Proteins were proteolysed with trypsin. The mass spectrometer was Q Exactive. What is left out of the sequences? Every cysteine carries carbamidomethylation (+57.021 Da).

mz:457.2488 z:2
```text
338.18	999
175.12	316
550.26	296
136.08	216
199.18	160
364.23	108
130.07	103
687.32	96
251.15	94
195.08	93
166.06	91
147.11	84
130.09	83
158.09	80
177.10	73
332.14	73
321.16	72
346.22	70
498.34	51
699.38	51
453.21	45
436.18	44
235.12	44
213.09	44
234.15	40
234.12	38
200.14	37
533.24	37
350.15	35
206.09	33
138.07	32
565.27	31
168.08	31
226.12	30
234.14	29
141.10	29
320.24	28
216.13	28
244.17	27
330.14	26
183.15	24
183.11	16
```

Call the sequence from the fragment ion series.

Charge 2+ and m/z 457.2488 put the neutral mass of the precursor at 912.483 Da.

The y ladder begins at 19.018 (water plus a proton) and is read from the C-terminus:
y1 175.12: +156.10 = R
y2 338.18: +163.06 = Y
y3 453.21: +115.03 = D
y4 550.26: +97.05 = P
y5 687.32: +137.06 = H
The last y ion falls 226.17 short of MH+, which corresponds to tentatively L/I + L/I

The steps fix [gap 226.17]HPDYR, where a mass stands for residues that they leave open.

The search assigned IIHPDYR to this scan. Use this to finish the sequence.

- II: calculated 226.168, observed 226.17
The peptide's calculated mass is 912.482 Da.

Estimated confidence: near certain
Annotated peaks: 338.18: y2, 175.12: y1, 550.26: y4, 136.08: Imm-Y, 199.18: a2, 364.23: b3, 687.32: y5, 251.15: int. IH, 158.09: y1-NH3, 321.16: y2-NH3, 346.22: b3-H2O, 453.21: y3, 436.18: y3-NH3, 235.12: int. HP, 213.09: int. PD, 533.24: y4-NH3, 350.15: int. HPD